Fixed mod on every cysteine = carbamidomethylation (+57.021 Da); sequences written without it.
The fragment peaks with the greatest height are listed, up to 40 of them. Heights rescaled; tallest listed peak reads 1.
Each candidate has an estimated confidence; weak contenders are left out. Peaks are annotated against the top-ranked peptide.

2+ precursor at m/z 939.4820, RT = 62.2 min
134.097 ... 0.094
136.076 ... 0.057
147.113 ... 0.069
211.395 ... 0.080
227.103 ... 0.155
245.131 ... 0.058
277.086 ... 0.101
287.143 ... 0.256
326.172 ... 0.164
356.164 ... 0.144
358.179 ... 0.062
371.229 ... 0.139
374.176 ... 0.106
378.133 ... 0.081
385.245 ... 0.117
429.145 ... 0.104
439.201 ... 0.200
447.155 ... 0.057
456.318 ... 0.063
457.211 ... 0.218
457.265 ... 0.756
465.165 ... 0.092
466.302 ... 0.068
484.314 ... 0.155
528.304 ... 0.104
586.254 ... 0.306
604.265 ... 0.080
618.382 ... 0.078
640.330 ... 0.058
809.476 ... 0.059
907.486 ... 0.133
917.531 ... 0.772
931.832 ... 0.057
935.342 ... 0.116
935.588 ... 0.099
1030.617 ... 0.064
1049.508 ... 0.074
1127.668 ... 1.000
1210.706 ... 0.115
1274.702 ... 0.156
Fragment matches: 147.11 -> y1 +K, 618.38 -> y6, 917.53 -> y9 +PTT, 1030.62 -> y10 +L, 1127.67 -> y11 +P, 1274.70 -> y12 +M[Oxidation], 287.14 -> b2 +[Acetyl]-ML, 374.18 -> b3 +S, 604.27 -> b5 +TE, 456.32 -> y4-H2O, 1210.71 -> y12-CH4SO, 356.16 -> b3-H2O, 457.21 -> b4-H2O, 586.25 -> b5-H2O, 907.49 -> p-CH4SO++, 277.09 -> internal-EM[Oxidation], 358.18 -> internal-M[Oxidation]PL, 378.13 -> internal-TEM[Oxidation], 465.17 -> internal-STEM[Oxidation]
Best hit: [Acetyl]-MLSTEM[Oxidation]PLPTTGSTLLK
Estimated confidence: 99%
Next best: none
PTMs: acetylation on the N-terminus and oxidation on M6 | Chemical formula: C81H140N18O28S2 | Calculated mass: 1876.9526 Da | Precursor error: -1.7 ppm | Share of listed intensity explained: 58% | Organism: Synechocystis sp. | Residues the ladder does not order: M1-L2, T4-E5, P9-T11, G12-L16

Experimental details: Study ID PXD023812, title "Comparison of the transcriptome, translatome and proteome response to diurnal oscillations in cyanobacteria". Derived from Synechocystis sp. PCC 6803 substr. GT-I. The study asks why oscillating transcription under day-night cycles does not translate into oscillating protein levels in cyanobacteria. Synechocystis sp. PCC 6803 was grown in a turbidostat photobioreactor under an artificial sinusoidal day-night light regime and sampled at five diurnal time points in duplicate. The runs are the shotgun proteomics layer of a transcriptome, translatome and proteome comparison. The protease used was trypsin. Run on Q Exactive HF, fragmented with HCD.